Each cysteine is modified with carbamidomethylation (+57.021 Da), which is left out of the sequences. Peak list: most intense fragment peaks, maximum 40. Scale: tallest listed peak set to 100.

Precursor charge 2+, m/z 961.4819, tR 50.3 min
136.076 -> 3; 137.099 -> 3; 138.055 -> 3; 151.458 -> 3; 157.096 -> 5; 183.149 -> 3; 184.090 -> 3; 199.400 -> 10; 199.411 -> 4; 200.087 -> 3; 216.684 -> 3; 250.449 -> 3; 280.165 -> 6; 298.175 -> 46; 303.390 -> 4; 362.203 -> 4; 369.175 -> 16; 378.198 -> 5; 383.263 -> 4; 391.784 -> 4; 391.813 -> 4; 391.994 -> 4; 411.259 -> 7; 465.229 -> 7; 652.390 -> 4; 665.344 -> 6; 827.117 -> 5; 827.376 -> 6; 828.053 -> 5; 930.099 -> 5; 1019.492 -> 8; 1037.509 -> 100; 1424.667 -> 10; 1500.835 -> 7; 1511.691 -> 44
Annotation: 378.198 is y4+; 465.229 is y5+; 665.344 is y7+; 1037.509 is y11+; 1424.667 is y14+; 1511.691 is y15+; 298.175 is b3+; 411.259 is b4+; 1019.492 is y11-H2O+; 280.165 is b3-H2O+; 157.096 is a2+; 383.263 is a4+
Candidate sequences: {"SPLISCNLPSSTSLSSGSK": "fairly high"}
Modifications: only the fixed ones
Share of listed intensity explained: 69%
Organism: Schistosoma mansoni
Order not shown by the fragments: S1-L3, C6-L8, P9-T12, S13-L14, S16-K19

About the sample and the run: Species of origin: Schistosoma mansoni. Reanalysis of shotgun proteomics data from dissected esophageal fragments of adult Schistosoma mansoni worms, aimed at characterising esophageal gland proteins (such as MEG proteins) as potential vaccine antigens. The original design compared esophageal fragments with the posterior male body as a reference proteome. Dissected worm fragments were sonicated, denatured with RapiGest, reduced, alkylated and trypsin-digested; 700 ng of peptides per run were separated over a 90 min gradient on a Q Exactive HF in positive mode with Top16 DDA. Experimental condition: material: esophageal fragment of adult worm; time: adult, 45 days after mouse infection. Enzyme used for proteolysis: trypsin. Recorded on Q Exactive HF.